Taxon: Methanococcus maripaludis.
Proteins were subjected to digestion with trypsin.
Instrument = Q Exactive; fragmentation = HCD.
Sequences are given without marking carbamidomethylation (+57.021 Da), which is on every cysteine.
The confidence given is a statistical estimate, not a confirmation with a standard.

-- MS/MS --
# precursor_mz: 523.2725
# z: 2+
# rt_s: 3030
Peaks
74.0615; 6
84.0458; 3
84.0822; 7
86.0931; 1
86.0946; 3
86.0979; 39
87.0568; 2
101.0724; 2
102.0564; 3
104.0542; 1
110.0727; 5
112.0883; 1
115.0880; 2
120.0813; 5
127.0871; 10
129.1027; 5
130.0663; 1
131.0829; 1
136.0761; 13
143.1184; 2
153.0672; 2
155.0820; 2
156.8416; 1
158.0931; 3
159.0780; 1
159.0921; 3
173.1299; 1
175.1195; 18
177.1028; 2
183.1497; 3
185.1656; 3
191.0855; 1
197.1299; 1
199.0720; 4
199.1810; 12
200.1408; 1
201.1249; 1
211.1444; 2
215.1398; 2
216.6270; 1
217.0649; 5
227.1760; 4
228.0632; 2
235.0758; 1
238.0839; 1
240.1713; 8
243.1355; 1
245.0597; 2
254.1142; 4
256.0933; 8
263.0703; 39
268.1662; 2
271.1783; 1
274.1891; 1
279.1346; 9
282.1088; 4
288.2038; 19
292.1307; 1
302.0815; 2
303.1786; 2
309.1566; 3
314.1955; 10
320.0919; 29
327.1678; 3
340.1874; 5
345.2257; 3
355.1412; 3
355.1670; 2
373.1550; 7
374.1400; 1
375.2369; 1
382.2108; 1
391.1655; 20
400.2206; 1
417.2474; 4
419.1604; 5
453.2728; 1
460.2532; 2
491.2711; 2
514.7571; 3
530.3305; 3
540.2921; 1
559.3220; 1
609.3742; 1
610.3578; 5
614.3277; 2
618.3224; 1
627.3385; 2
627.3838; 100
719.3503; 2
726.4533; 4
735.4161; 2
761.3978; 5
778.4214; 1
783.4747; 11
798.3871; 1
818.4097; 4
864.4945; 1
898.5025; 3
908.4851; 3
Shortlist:
* M(+15.99)DGVPIELR [near certain, 99%]
PTMs: oxidation on M1 | Formula: C44H76N12O15S | Monoisotopic mass: 1044.5274 Da | Error: +2.9 ppm | Share of listed intensity explained: 65% | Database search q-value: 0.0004 | Protein: Tungsten-containing formylmethanofuran dehydrogenase 2 subunit B (fwdB, Q6LWL8) | Position in protein: 399-407 | Organism: Methanococcus maripaludis | Measured neutral mass: 1044.530 Da
Peak annotations:
| m/z | ion |
|---|---|
| 175.1195 | y1 |
| 288.2038 | y2 |
| 417.2474 | y3 |
| 530.3305 | y4 |
| 627.3838 | y5 |
| 314.1955 | y5²⁺ |
| 726.4533 | y6 |
| 783.4747 | y7 |
| 898.5025 | y8 |
| 263.0703 | b2 |
| 320.0919 | b3 |
| 419.1604 | b4 |
| 158.0931 | y1-NH3 |
| 271.1783 | y2-NH3 |
| 400.2206 | y3-NH3 |
| 609.3742 | y5-H2O |
| 610.3578 | y5-NH3 |
| 199.0720 | b2-CH4SO |
| 245.0597 | b2-H2O |
| 256.0933 | b3-CH4SO |
| 302.0815 | b3-H2O |
| 235.0758 | a2 |
| 391.1655 | a4 |
| 491.2711 | p-CH4SO²⁺ |
| 514.7571 | p-NH3²⁺ |
| 183.1497 | PI-CO internal |
| 197.1299 | VP internal |
| 211.1444 | PI internal |
| 215.1398 | IE-CO internal |
| 243.1355 | IE internal |
| 340.1874 | PIE internal |
| 453.2728 | PIEL internal |
| 84.0458 | imm(E-H2O) |
| 86.0979 | imm(L/I) |
| 102.0564 | imm(E) |
| 104.0542 | imm(M) |
| 112.0883 | imm(R-NH3) |